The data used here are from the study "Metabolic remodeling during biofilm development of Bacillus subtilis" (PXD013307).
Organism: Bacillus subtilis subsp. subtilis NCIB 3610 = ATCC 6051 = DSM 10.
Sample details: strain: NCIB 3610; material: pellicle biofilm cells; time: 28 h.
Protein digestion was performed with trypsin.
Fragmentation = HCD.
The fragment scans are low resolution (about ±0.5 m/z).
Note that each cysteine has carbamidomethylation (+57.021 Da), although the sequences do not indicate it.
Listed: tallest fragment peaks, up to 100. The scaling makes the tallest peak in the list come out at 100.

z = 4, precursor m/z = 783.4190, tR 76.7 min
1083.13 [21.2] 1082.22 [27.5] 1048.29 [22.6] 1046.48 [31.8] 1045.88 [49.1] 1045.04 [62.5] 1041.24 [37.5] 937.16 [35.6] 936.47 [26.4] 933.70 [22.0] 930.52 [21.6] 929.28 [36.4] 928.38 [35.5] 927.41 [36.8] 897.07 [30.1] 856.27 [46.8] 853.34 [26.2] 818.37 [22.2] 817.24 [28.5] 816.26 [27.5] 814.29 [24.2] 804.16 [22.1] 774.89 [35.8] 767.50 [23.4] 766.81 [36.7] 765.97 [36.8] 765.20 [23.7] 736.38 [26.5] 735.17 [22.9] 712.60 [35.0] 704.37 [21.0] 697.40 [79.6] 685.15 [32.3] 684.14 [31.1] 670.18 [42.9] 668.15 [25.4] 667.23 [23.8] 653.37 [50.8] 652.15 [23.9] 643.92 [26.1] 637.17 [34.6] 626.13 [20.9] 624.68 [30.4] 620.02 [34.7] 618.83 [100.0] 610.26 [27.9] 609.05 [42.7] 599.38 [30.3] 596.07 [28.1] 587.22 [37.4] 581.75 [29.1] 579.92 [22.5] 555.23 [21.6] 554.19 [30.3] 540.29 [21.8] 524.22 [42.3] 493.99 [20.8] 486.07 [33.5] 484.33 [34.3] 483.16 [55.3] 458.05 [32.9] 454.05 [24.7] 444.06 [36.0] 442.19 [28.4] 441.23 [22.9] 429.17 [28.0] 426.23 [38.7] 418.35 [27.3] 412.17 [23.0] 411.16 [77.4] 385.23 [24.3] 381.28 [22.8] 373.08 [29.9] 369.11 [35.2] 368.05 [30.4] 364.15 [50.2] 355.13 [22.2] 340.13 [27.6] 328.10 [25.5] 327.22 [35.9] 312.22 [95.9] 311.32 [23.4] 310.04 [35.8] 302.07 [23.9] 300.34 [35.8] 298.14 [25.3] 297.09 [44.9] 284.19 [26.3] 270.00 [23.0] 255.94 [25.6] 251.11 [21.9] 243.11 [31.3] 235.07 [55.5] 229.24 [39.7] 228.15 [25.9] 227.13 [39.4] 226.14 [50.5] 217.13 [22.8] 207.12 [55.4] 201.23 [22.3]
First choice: GESAVGLMALIPQAADALSVPVIAAGGMIDHR
Estimated probability: 0.90
Calculated monoisotopic mass: 3129.6315 Da
Precursor error: +4.9 ppm
Bond coverage: 10 of 31
Observed mass: 3129.647 Da
Stretches of unproven order: G1-V5, G6-A9, P12-A14, A15-D16, A17-V22, A25-M28, I29-D30, H31-R32
Peak annotations: y(2) (312.22), b(5) (444.06), y(4) (540.29), y(16)++ (804.16), b(9) (816.26), y(8) (856.27), y(18)++ (897.07), y(9) (927.41), y(21)++ (1045.04), b(22)++ (1046.48)